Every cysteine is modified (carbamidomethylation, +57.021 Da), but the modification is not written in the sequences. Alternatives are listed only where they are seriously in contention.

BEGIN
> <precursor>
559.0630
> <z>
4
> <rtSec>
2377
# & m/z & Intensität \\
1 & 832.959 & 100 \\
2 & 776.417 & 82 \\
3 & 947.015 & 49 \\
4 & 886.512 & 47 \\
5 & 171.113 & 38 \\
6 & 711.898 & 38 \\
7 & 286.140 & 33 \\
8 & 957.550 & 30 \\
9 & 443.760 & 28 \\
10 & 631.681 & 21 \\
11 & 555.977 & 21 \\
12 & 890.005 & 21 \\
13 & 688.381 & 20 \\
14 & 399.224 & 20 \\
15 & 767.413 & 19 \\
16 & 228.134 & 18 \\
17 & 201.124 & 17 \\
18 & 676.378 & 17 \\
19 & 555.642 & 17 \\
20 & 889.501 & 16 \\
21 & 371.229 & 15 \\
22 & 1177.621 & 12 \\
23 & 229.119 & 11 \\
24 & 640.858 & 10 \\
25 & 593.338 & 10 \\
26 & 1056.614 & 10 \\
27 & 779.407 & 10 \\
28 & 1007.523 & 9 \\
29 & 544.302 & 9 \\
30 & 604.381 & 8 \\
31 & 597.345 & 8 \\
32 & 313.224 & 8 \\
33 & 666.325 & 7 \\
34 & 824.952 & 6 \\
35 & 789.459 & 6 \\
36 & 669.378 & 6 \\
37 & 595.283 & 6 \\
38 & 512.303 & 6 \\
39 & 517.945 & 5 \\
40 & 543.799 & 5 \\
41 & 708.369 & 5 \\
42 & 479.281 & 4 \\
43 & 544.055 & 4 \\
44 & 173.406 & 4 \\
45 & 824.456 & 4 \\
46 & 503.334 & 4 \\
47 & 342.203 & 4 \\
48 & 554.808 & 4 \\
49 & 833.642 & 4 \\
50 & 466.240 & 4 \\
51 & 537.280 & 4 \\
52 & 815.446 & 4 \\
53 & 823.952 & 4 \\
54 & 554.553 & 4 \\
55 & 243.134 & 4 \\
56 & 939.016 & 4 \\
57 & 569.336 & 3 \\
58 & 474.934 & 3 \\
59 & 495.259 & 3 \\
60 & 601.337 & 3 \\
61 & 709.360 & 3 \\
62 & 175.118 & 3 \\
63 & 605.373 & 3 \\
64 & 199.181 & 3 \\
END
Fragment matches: 175.118: y1, 503.334: y4, 604.381: y5, 789.459: y7, 886.512: y8, 443.760: y8²⁺, 957.550: y9, 479.281: y9²⁺, 1056.614: y10, 597.345: y11²⁺, 640.858: y12²⁺, 676.378: y13²⁺, 711.898: y14²⁺, 474.934: y14³⁺, 776.417: y15²⁺, 517.945: y15³⁺, 832.959: y16²⁺, 555.642: y16³⁺, 889.501: y17²⁺, 593.338: y17³⁺, 947.015: y18²⁺, 631.681: y18³⁺, 669.378: y19³⁺, 688.381: y20³⁺, 171.113: b2, 228.134: b3, 569.336: b6, 1177.621: b12, 815.446: b17²⁺, 767.413: y15-H2O²⁺, 823.952: y16-H2O²⁺, 824.456: y16-NH3²⁺, 554.553: parent-H2O⁴⁺, 554.808: parent-NH3⁴⁺, 201.124: internal-SL, 229.119: internal-LD, 243.134: internal-IE, 286.140: internal-GLD, 342.203: internal-LDI, 399.224: internal-GLDI, 555.977: y16³⁺ isotope, 824.952: y16-NH3²⁺ isotope, 890.005: y17²⁺ isotope
Best match: AVGLDIIEAASHVAPGQTSLKR (very strong, 99%)
Share of listed intensity explained: 87%
Cleavages seen: 17 of 21
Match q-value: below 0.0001
Protein match: L-glutamate gamma-semialdehyde dehydrogenase (rocA2, A0A0D8FUP3)
Protein's organism: Ferrimicrobium acidiphilum
Stretches of unproven order: A1-V2, G16-Q17, S19-K21

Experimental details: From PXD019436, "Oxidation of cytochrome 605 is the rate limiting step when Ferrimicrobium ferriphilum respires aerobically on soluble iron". Sample from Ferrimicrobium acidiphilum DSM 19497. Sample details: strain: DSM 19497; material: cells. The protease here was trypsin. The instrument was Orbitrap Fusion, and the fragmentation method was HCD.